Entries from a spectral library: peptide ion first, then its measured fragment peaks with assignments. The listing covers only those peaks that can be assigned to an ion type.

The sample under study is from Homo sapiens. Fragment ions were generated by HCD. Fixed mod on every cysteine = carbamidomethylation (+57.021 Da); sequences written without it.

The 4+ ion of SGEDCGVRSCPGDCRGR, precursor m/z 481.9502
102.055 (12) [imm. E]
117.065 (20) [a2]
145.060 (22) [b2]
159.076 (5) [GE-CO internal]
175.118 (3) [y1]
187.071 (6) [GE internal]
245.076 (2) [ED internal]
266.123 (2) [y4-NH3 2+]
274.102 (5) [b3]
274.639 (58) [y4 2+]
302.096 (2) [GED internal]
400.673 (2) [y7-NH3 2+]
407.517 (4) [y10 3+]
409.188 (8) [y7 2+]
459.545 (12) [y12 3+]
477.445 (2) [p-H2O 4+]
512.889 (48) [y13 3+]
532.720 (3) [y9 2+]
551.231 (74) [y14 3+]
594.244 (66) [y15 3+]
602.256 (7) [y10-NH3 2+]
613.252 (100) [y16 3+]
680.300 (6) [y12-NH3 2+]
760.309 (3) [y13-NH3 2+]
817.831 (4) [y14-NH3 2+]
826.340 (2) [y14 2+]
Estimated confidence: 99%

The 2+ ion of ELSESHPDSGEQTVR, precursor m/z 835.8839
110.072 (12) [imm. H]
175.119 (8) [y1]
197.103 (5) [SH-CO internal]
199.071 (5) [SE-H2O internal]
207.088 (1) [SH-H2O internal]
215.139 (6) [a2]
217.082 (5) [SE internal]
225.098 (7) [SH internal]
225.123 (3) [b2-H2O]
235.119 (3) [HP internal]
243.133 (3) [b2]
274.187 (1) [y2]
286.103 (1) [SES-H2O internal]
304.114 (4) [SES internal]
312.157 (5) [b3-H2O]
336.130 (1) [ESH-H2O internal]
354.140 (1) [ESH internal]
375.234 (1) [y3]
441.171 (2) [SESH internal]
494.738 (2) [y9 2+]
503.294 (9) [y4]
528.231 (2) [b5-H2O]
554.263 (7) [y10-H2O 2+]
563.270 (4) [y10 2+]
606.782 (3) [y11 2+]
655.306 (8) [a6]
665.290 (13) [b6-H2O]
683.297 (8) [b6]
689.358 (6) [y6]
714.823 (4) [y13 2+]
776.390 (34) [y7]
826.879 (8) [p-H2O 2+]
891.416 (7) [y8]
970.463 (3) [y9-H2O]
971.452 (4) [y9-NH3]
988.470 (100) [y9]
1125.534 (8) [y10]
1212.556 (4) [y11]
Estimated confidence: 99%

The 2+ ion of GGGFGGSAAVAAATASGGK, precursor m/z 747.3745
120.082 (56) [imm. F]
129.103 (13) [y1-H2O]
261.158 (11) [y3]
262.122 (7) [GGF internal]
348.194 (22) [y4]
419.226 (19) [y5]
502.207 (12) [b7-H2O]
520.279 (30) [y6]
591.311 (43) [y7]
644.285 (15) [b9-H2O]
662.351 (44) [y8]
733.387 (100) [y9]
743.337 (16) [b10-H2O]
832.453 (64) [y10]
903.494 (89) [y11]
974.527 (39) [y12]
1061.554 (16) [y13]
1118.585 (14) [y14]
1175.606 (40) [y15]
Estimated confidence: 99%